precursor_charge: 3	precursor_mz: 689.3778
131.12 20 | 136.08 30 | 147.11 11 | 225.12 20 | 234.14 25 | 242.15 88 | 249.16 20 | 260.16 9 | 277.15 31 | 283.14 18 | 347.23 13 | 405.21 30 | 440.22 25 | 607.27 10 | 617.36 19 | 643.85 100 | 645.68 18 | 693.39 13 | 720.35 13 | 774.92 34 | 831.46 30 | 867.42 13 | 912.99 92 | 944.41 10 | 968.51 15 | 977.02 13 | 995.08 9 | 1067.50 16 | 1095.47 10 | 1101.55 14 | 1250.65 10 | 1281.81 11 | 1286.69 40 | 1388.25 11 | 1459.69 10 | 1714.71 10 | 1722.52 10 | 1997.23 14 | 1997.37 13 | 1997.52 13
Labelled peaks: 147.11: y1 +K | 234.14: y2 +S | 347.23: y3 +L | 617.36: y7 | 1286.69: y13 | 643.85: y13(2+) | 693.39: y14(2+) +V | 774.92: y15(2+) +Y | 831.46: y16(2+) +I | 912.99: y17(2+) +Y | 977.02: y18(2+) +Q | 242.15: b2 +IQ | 405.21: b3 +Y | 968.51: y18-NH3(2+) | 225.12: b2-NH3 | 249.16: internal-YI-CO | 277.15: internal-YI | 440.22: internal-YIY | 136.08: Imm-Y
Rank 1: IQYIYVPSKEDLGAAALSK
Confidence in the match: 99%
Could also be: none close
Modifications: none | Elemental formula: C95H152N22O29 | Calculated monoisotopic mass: 2065.1096 Da | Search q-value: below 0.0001 | Protein match: H/ACA ribonucleoprotein complex subunit 2 (CHLRE_16g690500v5, A8JB67) | Residues: 100-118 | Protein's organism: Chlamydomonas reinhardtii | Precursor neutral mass: 2065.112 Da | Residues the ladder does not order: P7-L12, G13-A16

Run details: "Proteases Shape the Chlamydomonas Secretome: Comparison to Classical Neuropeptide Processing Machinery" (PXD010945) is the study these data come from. The biological source of the sample is Chlamydomonas reinhardtii. The sample: material: soluble secretome of mating gametes; extract: SDS-PAGE gel slice, tryptic digest. The digestion used trypsin. The spectra were recorded on Orbitrap Fusion.